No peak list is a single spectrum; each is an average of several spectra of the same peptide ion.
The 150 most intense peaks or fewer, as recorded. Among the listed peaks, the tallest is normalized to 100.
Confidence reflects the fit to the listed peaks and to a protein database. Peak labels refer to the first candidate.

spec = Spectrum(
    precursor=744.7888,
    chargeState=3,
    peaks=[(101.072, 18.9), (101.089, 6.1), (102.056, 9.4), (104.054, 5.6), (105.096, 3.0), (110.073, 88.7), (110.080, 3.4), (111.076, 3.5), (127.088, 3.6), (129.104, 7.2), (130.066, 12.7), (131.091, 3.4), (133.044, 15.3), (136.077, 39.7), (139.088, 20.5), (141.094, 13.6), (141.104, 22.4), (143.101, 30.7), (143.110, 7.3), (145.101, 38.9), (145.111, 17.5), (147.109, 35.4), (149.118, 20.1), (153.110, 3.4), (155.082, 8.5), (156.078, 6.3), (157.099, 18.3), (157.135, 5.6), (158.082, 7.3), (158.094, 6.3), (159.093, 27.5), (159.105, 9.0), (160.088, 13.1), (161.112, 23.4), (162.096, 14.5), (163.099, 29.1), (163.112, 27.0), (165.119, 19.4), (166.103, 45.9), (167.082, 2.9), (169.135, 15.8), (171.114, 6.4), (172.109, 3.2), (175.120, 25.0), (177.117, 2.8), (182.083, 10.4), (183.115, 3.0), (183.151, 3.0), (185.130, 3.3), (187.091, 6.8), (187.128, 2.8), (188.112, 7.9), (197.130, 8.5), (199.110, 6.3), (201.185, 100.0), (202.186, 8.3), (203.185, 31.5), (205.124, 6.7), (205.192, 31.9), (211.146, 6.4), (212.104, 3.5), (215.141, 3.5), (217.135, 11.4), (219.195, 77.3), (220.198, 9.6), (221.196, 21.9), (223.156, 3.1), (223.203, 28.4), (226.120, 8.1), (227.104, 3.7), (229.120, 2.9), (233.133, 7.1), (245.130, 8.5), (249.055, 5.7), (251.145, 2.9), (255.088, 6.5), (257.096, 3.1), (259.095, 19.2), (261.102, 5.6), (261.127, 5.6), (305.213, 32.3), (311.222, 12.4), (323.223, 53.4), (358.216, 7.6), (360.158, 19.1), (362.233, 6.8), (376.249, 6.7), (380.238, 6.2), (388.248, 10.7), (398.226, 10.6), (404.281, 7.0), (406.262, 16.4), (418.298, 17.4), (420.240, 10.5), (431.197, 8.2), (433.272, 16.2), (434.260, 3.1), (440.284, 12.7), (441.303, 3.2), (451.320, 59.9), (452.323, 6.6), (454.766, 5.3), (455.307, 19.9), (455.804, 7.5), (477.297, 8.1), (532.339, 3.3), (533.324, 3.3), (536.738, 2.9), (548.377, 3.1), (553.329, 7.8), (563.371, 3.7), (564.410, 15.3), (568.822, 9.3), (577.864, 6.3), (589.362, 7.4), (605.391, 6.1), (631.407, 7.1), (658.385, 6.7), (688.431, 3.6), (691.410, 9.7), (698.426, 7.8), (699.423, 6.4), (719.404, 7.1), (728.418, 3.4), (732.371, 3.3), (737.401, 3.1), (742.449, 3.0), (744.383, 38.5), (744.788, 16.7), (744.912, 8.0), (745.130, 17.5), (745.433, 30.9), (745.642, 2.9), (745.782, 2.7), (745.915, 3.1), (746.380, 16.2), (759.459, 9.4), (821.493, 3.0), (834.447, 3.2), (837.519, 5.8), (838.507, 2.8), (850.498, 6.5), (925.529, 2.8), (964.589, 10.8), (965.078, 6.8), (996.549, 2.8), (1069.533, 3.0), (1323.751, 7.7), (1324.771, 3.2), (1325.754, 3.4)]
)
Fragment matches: 451.320 [y1] | 564.410 [y2] | 837.519 [y4] | 1323.751 [y8] | 406.262 [b1] | 477.297 [b2] | 455.307 [b3++] | 698.426 [b7++] | 744.788 [parent+++] | 102.056 [Imm-E] | 159.093 [Imm-W] | 305.213 [intact tag] | 452.323 [y1 13C] | 455.804 [b3++ 13C] | 745.130 [parent+++ 13C] | 1324.771 [y8 13C] | 1325.754 [y8 13C2]
Putative peptide: (+304.21)-TAK(+304.21)PFLESWIK(+304.21) (good)
Modifications: an iTRAQ 8-plex tag on the N-terminus, an iTRAQ 8-plex tag on K3 and an iTRAQ 8-plex tag on K11
Formula: C85[13C]21H170N23[15N]3O25
Backbone bonds with an ion: 6 of 10
From protein: Probable protein kinase UbiB (ubiB, P0A6A0)
Position in protein: 428-438

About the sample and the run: Sampled organism(s): Escherichia coli. Fragmentation by HCD.